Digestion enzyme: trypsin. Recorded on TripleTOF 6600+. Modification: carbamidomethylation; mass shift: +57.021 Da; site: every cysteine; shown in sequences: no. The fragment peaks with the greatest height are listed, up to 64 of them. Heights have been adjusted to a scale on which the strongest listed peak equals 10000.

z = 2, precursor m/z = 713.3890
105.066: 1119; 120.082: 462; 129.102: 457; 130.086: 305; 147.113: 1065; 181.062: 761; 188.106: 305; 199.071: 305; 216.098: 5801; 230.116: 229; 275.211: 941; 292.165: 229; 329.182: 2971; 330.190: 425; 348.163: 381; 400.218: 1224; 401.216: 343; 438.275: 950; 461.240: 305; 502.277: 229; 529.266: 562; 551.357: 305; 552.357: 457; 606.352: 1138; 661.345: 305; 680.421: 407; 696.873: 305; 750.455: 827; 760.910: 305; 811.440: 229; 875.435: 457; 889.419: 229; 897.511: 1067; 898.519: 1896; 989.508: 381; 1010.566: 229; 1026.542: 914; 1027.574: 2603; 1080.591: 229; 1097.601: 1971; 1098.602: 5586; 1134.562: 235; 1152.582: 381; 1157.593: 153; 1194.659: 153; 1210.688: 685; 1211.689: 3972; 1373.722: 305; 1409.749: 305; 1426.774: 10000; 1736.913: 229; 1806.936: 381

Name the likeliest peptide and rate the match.
SQIAEFAQLYKK
Certainty: high
Also possible: none close

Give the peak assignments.
147.11 (y1+) | 275.21 (y2+) | 438.28 (y3+) | 551.36 (y4+) | 750.46 (y6+) | 897.51 (y7+) | 1026.54 (y8+) | 1097.60 (y9+) | 1210.69 (y10+) | 216.10 (b2+) | 329.18 (b3+) | 400.22 (b4+) | 529.27 (b5+) | 875.44 (b8+) | 129.10 (y1-H2O+) | 130.09 (y1-NH3+) | 1080.59 (y9-NH3+) | 199.07 (b2-NH3+) | 1134.56 (b10-NH3+) | 188.11 (a2+) | 461.24 (internal IAEF) | 120.08 (immonium F)